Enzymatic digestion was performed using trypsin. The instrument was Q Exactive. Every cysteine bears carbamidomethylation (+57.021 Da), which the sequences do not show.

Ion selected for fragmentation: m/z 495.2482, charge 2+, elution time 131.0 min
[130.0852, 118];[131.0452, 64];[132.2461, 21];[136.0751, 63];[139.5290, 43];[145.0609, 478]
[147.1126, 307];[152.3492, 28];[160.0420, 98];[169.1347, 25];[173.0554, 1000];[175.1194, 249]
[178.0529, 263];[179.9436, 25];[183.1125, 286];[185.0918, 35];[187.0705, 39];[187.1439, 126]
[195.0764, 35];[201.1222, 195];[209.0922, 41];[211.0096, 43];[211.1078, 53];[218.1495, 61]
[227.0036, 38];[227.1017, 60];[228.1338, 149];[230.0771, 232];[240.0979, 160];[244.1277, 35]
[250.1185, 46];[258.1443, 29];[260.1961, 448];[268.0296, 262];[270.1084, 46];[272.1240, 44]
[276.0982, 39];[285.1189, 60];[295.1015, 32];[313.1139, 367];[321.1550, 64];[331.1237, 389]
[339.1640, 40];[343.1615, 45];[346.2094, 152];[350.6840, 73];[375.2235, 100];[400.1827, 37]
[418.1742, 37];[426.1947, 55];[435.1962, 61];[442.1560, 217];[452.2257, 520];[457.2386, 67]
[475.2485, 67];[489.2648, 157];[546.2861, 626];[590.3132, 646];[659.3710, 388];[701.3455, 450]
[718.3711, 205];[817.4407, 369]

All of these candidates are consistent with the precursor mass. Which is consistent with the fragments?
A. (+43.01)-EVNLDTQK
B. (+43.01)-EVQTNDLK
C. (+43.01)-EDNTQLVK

Option: B; peptide: (+43.01)-EVQTNDLK.

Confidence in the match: 0.90
Marked peaks:
130.0852  y1-NH3
145.0609  a1
147.1126  y1
173.0554  b1
228.1338  int(VQ)
230.0771  int(ND)
244.1277  a2
260.1961  y2
272.1240  b2
313.1139  int(TND-H2O)
331.1237  int(TND)
343.1615  int(NDL)
350.6840  y6-H2O²⁺
375.2235  y3
400.1827  b3
489.2648  y4
590.3132  y5
701.3455  y6-NH3
718.3711  y6
817.4407  y7